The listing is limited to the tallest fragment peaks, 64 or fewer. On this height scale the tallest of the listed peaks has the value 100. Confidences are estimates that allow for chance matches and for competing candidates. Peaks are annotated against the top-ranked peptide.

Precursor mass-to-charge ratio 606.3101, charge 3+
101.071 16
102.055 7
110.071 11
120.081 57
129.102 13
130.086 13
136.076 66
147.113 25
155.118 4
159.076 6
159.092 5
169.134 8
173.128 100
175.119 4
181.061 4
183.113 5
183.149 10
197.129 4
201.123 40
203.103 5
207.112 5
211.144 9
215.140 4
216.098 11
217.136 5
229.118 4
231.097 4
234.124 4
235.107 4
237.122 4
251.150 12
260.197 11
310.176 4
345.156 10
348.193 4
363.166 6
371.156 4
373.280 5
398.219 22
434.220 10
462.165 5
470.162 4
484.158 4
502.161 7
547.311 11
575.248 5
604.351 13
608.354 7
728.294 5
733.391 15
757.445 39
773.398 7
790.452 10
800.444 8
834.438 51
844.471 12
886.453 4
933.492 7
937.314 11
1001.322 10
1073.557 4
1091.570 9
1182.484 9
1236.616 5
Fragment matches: 101.071 Imm-Q, 102.055 Imm-E, 120.081 Imm-F, 129.102 y1-H2O, 130.086 y1-NH3, 136.076 Imm-Y, 147.113 y1, 159.076 internal-GT, 173.128 a2, 183.113 b2-H2O, 201.123 b2, 203.103 internal-TE-CO, 207.112 internal-FS-CO, 216.098 internal-SQ, 231.097 internal-TE, 235.107 internal-FS, 260.197 y2, 345.156 internal-C(cam)AI, 348.193 b3, 363.166 internal-FSQ, 373.280 y3, 462.165 internal-TEC(cam)A, 604.351 y5, 733.391 y6, 834.438 y7, 1073.557 y10-H2O, 1091.570 y10, 1236.616 y11-H2O
Putative peptide: SLFSQYGTVTEC(cam)AIIK [0.99]
Mods: carbamidomethylation on C12
Chemical formula: C81H129N19O26S
Calculated monoisotopic mass: 1815.9077 Da
Mass error: +0.4 ppm
Backbone bonds with an ion: 9 of 15
From protein: RNA-binding motif protein 4.3 (rbm4.3, Q6NXC1)
Stretches of unproven order: S1-L2, S4-Y6, G7-V9, C12-A13

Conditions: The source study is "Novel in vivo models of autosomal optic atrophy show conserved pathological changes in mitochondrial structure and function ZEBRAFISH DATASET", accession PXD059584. Derived from Danio rerio. Conditions of this sample: material: larval heads. The proteins underwent trypsin digestion. Tandem mass spectra were obtained on Q Exactive. The software merged each recognised isotope cluster into one peak at charge 1.